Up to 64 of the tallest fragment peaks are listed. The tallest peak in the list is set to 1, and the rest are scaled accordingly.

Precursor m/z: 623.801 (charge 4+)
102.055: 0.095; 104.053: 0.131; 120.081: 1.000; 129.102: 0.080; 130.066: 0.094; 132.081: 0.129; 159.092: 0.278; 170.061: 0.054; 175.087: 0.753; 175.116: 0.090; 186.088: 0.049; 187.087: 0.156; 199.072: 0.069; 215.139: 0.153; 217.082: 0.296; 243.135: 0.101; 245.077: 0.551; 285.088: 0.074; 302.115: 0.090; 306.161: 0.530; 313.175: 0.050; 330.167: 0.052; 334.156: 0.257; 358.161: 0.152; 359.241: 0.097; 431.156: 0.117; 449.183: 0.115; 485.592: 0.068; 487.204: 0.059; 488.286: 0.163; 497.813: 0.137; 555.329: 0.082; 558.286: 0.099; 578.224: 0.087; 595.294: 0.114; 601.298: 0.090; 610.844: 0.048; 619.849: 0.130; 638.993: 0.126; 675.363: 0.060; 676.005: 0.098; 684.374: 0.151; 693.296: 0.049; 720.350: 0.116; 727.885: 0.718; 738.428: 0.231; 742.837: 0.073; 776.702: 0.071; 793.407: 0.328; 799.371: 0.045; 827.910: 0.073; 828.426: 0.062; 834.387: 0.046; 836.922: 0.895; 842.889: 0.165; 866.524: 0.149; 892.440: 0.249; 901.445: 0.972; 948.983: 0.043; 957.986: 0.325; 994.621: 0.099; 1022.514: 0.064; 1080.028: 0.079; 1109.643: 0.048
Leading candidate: FWDEIESMSEEDKKIHEAIR (firm)
Mods: none; Formula: C109H166N28O37S; Calculated mass: 2491.1689 Da; Share of listed intensity explained: 82%; Backbone bonds with an ion: 16 of 19; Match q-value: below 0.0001; From protein: Glutamate synthase large subunit archaeal subunit 1 (MMP0080, Q6M138); Location: 252-271
Peak annotations:
* 359.241 = y3
* 488.286 = y4
* 313.175 = y5^2
* 738.428 = y6
* 866.524 = y7
* 994.621 = y8
* 497.813 = y8^2
* 1109.643 = y9
* 555.329 = y9^2
* 619.849 = y10^2
* 684.374 = y11^2
* 727.885 = y12^2
* 485.592 = y12^3
* 793.407 = y13^2
* 836.922 = y14^2
* 558.286 = y14^3
* 901.445 = y15^2
* 601.298 = y15^3
* 957.986 = y16^2
* 638.993 = y16^3
* 1022.514 = y17^2
* 1080.028 = y18^2
* 720.350 = y18^3
* 334.156 = b2
* 449.183 = b3
* 578.224 = b4
* 610.844 = y10-H2O^2
* 675.363 = y11-H2O^2
* 827.910 = y14-H2O^2
* 892.440 = y15-H2O^2
* 948.983 = y16-H2O^2
* 306.161 = a2
* 199.072 = internal-ES-H2O
* 215.139 = internal-EI-CO
* 217.082 = internal-ES
* 243.135 = internal-EI
* 245.077 = internal-DE
* 302.115 = internal-WD
* 330.167 = internal-IES
* 358.161 = internal-DEI
* 431.156 = internal-WDE
* 487.204 = internal-DEIE
* 102.055 = immonium E
* 104.053 = immonium M
* 120.081 = immonium F
* 159.092 = immonium W

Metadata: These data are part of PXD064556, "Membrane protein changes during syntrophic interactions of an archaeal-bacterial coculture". Species in the dataset: Nitratidesulfovibrio vulgaris str. Hildenborough and Methanococcus maripaludis S2. Recorded for this sample: treatment: monoculture; material: whole cells; medium: CCMA medium, anaerobic, 37 °C; time: stationary phase. The protease used was trypsin. Run on Orbitrap Exploris 480, fragmented with HCD.